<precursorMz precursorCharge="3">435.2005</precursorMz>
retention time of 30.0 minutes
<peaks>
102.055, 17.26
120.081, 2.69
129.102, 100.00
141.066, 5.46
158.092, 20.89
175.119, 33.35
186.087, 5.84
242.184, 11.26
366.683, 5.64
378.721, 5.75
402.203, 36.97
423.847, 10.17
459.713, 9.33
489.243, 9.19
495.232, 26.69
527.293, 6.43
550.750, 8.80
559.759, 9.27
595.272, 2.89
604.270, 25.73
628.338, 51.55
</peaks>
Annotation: {"175.119": "y(1)", "489.243": "y(4)", "604.270": "y(5)", "366.683": "y(6)^2", "402.203": "y(7)^2", "459.713": "y(8)^2", "495.232": "y(9)^2", "559.759": "y(10)^2", "595.272": "y(11)^2", "186.087": "b(2)", "550.750": "y(10)-H2O^2", "158.092": "a(2)", "102.055": "imm E"}
Potential peptides:
#1 NAEADAKDAQDR: 99%
Modified residues: none
Calculated mass: 1302.5800 Da
Precursor error: -0.3 ppm
Explained intensity: 52%
Protein's organism: Pseudomonas putida
Residues whose order the peaks leave open: A9-D11

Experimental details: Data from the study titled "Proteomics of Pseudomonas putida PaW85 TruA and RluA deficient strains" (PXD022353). Biological source: Pseudomonas putida KT2440. Recorded for this sample: strain: PaW85 (KT2440 isogenic); material: whole cells; genotype: truA deletion; medium: M9 glucose + casamino acids; time: mid-log phase. Protein digestion was performed with trypsin. Acquired on LTQ Orbitrap XL.